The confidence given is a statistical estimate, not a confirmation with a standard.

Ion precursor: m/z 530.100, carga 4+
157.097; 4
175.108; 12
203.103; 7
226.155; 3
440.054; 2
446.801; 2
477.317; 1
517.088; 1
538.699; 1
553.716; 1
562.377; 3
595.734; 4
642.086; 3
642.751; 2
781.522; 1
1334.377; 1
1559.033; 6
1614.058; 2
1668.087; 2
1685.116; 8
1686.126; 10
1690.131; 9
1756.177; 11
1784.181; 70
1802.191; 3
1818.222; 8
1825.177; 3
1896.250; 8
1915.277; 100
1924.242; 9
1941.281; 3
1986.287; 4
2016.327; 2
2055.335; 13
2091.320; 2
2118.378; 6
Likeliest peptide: TTPKKNKHKRKKVKLAVL
Estimated probability: 90%
Formula: C96H177N31O22
Cleavages seen: 6 of 17
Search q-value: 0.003
From protein: Ubiquitin-ribosomal protein eS31 fusion protein (RPS27A, P62979)
Matched peaks:
175.108 a2
203.103 b2
226.155 internal PK
781.522 y13^2
1690.131 y14
1818.222 y15
1915.277 y16
1986.287 b17
2016.327 y17

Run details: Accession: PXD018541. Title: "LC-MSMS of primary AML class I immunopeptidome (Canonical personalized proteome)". Biological source: Homo sapiens. Recorded for this sample: material: leukemic blasts; clinical group: acute myeloid leukemia; extract: MHC class I peptides. The experiment did not involve protease digestion of the sample. Instrument | Q Exactive HF.